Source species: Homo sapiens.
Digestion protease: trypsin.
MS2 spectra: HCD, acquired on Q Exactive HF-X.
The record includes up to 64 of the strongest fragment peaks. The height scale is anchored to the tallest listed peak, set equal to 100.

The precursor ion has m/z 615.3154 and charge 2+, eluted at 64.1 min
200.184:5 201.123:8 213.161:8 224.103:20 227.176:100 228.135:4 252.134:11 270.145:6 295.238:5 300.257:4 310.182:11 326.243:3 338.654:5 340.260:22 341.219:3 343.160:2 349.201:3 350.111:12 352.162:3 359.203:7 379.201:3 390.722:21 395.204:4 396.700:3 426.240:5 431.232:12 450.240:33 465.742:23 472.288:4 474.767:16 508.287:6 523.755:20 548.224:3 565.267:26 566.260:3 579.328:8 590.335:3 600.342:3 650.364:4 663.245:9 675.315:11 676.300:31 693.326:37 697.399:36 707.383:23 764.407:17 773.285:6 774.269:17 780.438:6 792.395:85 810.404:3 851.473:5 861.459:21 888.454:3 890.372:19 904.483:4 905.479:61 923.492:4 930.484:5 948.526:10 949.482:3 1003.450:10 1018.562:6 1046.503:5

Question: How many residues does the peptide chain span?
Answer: It contains 10 residues.

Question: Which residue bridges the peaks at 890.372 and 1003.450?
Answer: That is a gap of 113.078, so it matches leucine or isoleucine (L/I) (residue mass 113.084).

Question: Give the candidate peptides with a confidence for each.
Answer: LLIVQDAS[+79.9663]ER[+6.0201]
Confidence: almost certain, 99%

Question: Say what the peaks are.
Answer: y(2) at 310.182 | y(5) at 663.245 | y(7) at 890.372 | y(8) at 1003.450 | b(2) at 227.176 | b(3) at 340.260 | y(3)-98 at 379.201 | y(4)-98 at 450.240 | y(5)-98 at 565.267 | y(6)-98 at 693.326 | y(6)-18 at 773.285 | y(6)-17 at 774.269 | y(7)-98 at 792.395 | y(7)-98^2+ at 396.700 | y(8)-98 at 905.479 | y(9)-98 at 1018.562 | IV internal at 213.161 | VQ internal at 228.135 | LIV internal at 326.243 | IVQ internal at 341.219 | VQD internal at 343.160

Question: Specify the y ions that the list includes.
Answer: y2, y5, y7 and y8.

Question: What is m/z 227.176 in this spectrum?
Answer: The ion observed at m/z 227.176 is b(2). It represents the first 2 residues (LL), charge 1+.

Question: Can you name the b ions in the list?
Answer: b2 and b3.

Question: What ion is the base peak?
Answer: The peak at m/z 227.176 belongs to b(2), i.e. the first 2 residues (LL), charge 1+.